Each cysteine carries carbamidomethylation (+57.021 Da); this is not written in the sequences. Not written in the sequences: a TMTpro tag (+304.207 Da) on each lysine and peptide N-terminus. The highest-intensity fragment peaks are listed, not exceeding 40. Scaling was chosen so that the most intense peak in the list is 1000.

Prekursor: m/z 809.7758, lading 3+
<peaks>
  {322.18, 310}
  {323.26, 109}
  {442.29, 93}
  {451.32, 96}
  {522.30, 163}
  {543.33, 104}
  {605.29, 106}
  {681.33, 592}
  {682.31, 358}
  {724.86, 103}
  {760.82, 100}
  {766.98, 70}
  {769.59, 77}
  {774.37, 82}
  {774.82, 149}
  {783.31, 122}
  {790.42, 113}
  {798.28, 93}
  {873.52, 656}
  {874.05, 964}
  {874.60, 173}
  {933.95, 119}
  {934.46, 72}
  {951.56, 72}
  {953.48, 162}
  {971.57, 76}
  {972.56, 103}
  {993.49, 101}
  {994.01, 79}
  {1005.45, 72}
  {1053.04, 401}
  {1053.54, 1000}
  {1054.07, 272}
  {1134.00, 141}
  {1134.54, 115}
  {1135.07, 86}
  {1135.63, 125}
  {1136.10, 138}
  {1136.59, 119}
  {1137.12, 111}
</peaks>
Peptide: TYPTAGSGAVVTGLGTFTPLGR
ID confidence: toss-up
Observed mass: 2426.306 Da
Identified fragments:
mz,ion
442.29,y4
543.33,y5
724.86,b13-18^2+
766.98,y16^2+
774.37,y7-17
790.42,b14^2+
933.95,b17-18^2+
993.49,b18^2+

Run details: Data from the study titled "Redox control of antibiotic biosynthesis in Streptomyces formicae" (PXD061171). The sample under study is from Streptomyces formicae. The study examines how the formicamycin biosynthetic gene cluster in Streptomyces formicae is regulated by its pathway-specific regulators, including the redox-sensitive MarR-family repressor ForJ. Whole-cell proteomics compared wild type with a forJ deletion mutant grown on solid medium, using TMT16plex multiplexing with high-pH reversed-phase fractionation. The protease here was trypsin. The spectra come from Orbitrap Eclipse, and fragmentation was by CID. MS2 resolution: low (0.5 m/z tolerance).